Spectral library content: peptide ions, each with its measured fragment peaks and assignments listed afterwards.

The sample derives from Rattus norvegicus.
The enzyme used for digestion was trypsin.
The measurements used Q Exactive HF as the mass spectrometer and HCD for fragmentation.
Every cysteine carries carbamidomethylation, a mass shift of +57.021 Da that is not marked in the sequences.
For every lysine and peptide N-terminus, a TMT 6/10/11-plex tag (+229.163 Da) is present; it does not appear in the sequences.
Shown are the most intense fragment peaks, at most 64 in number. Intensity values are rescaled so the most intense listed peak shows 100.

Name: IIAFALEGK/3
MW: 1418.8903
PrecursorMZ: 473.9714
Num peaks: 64
101.071 5
102.056 7 imm E
103.055 3
120.081 100 imm F
120.091 4
136.076 5
157.134 5 int. IA-CO
169.061 3
169.134 3
175.156 2
185.129 2 int. IA
197.130 3
215.139 3 int. LE-CO
217.606 17
230.076 2
230.171 51 whole tag
230.197 2
243.136 4 int. LE
248.181 4
262.119 15
286.685 3
313.245 2
315.205 5
315.259 5 a1
316.204 7
318.212 5
319.211 4
330.271 7
331.217 5
343.254 12 b1
376.277 45 y1
377.236 3
386.262 3
433.299 70 y2
444.302 20
445.311 3
455.320 5
456.339 10 b2
461.332 7
489.358 2
490.322 3
527.376 30 b3
544.350 7
545.328 8
562.341 40 y3
571.357 3
572.362 71
574.355 3
591.366 5
605.391 2
629.422 7
640.423 3
646.451 3 a4
657.448 6
673.439 3
674.446 39 b4
685.444 29
717.489 3 a5
718.480 2
744.479 3
745.483 41 b5
747.620 2
832.513 3
858.572 4 b6
Match confidence: 99%

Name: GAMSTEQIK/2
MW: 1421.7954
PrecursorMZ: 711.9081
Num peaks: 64
107.967 6
110.072 8
159.092 8
175.119 24
175.157 6
176.161 9
188.160 6
230.171 100 whole tag
248.181 24
287.192 12 b1
304.314 6
315.261 7
317.204 8
330.236 9 a2
343.255 21
358.230 15 b2
376.276 64 y1
407.718 8
460.264 13
461.277 6 a3
464.263 6
473.334 6
489.273 19 b3
489.363 16 y2
506.315 11
539.342 9
576.299 11 b4
587.433 10
593.352 10
617.421 15 y3
633.337 8
659.392 9
662.455 8
662.952 66
663.706 8
671.963 9
677.349 11 b5
679.362 18
679.889 28
681.374 7
683.392 9
689.400 8
689.900 10
694.401 7
702.394 7
702.909 26 p-H2O^2
738.479 7
746.468 9 y4
806.393 16 b6
847.506 13 y5
931.477 10
934.443 24 b7
935.478 9
962.559 9
989.530 6
1047.533 20 b8
1048.552 9 y7-NH3
1065.567 15 y7
1136.631 6 y8
1193.638 19
1248.645 9
1263.693 7
1264.675 38
1265.682 70
Match confidence: 99%

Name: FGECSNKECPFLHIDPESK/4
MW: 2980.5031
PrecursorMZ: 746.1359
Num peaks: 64
110.072 64 imm H
217.133 6
223.154 5 y2-H2O^2
230.171 31 whole tag
248.181 7
251.149 5 int. LH
304.296 4
345.207 10 y4^2
366.177 10 int. HID
376.276 11 y1
463.309 15 y2
479.258 4 int. LHID
481.746 5
495.747 17
527.791 7 y7^2
531.280 4
545.278 13
569.279 5
592.358 7
626.808 8
630.872 4
641.338 6 b7^2
674.339 4
679.677 10
680.339 4
683.347 4
683.859 4
687.410 4
688.397 5
689.010 23 b13^3
689.411 100 y4
689.676 14
705.859 13 b8^2
715.358 3
716.366 6
722.932 7
723.421 5
726.703 5 b14^3
740.071 4
741.883 4 p-NH3^4
742.515 6
764.704 4
765.045 48 b15^3
771.869 4
785.874 24 b9^2
792.449 7
804.431 44 y5
817.904 5
853.426 9
871.550 6
893.935 9
907.431 4
907.936 32 b11^2
915.544 4
917.516 16 y6
950.484 6
950.973 8
963.970 3
964.479 54 b12^2
1032.997 5
1041.070 4
1054.562 4
1147.051 5
1147.659 4
Match confidence: 99%